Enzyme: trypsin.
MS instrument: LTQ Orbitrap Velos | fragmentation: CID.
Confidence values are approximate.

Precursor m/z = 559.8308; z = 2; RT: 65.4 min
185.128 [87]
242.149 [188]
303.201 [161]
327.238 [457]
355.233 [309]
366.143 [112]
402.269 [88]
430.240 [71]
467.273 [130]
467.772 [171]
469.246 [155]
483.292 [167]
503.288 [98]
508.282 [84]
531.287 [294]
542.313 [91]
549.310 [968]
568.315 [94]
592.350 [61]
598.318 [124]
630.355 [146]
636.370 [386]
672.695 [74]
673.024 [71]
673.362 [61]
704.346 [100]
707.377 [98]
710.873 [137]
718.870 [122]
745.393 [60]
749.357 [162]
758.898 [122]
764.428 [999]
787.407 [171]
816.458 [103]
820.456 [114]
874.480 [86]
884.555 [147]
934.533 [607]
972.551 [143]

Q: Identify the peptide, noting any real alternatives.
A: LAGIQAYVGVK (prob. 0.99)

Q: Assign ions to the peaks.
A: 303.201 is y3, 402.269 is y4, 636.370 is y6, 764.428 is y7, 934.533 is y9, 467.772 is y9 2+, 503.288 is y10 2+, 185.128 is b2, 242.149 is b3, 355.233 is b4, 483.292 is b5, 816.458 is b8, 972.551 is b10, 327.238 is a4

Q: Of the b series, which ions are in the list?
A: b2, b3, b4, b5, b8 and b10.

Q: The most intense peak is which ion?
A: Peak m/z 764.428 -> y7: the last 7 residues (QAYVGVK), charge 1+.

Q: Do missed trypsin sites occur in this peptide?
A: None.